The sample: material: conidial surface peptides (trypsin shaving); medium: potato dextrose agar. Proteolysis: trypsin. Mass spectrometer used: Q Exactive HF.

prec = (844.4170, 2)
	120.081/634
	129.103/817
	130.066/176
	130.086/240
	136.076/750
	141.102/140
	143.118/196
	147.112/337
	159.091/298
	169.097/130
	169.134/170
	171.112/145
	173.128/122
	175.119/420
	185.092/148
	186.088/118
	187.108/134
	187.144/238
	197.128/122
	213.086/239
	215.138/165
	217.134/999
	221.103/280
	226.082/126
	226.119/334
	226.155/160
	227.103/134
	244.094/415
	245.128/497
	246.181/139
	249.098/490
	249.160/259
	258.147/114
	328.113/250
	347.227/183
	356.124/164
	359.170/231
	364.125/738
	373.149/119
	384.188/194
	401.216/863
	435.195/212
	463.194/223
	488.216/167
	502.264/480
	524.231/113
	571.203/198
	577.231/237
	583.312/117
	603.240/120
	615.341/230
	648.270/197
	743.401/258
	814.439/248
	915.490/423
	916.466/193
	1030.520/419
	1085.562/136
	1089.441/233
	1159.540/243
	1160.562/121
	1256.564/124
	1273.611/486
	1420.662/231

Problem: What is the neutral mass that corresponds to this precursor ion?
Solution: 1686.819 Da, from (m/z − 1.00728) × 2.

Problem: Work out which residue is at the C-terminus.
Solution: Arginine (R).

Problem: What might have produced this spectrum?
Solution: GLPFNEDTAQLTPER (confidence 0.99)

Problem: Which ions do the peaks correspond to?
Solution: 120.081 (imm F); 143.118 (a2); 171.112 (b2); 175.119 (y1); 359.170 (internal-PFN); 384.188 (y3-NH3); 401.216 (y3); 488.216 (internal-PFNE); 502.264 (y4); 603.240 (internal-PFNED); 615.341 (y5); 743.401 (y6); 814.439 (y7); 915.490 (y8); 1030.520 (y9); 1159.540 (y10); 1256.564 (y11-NH3); 1273.611 (y11); 1420.662 (y12)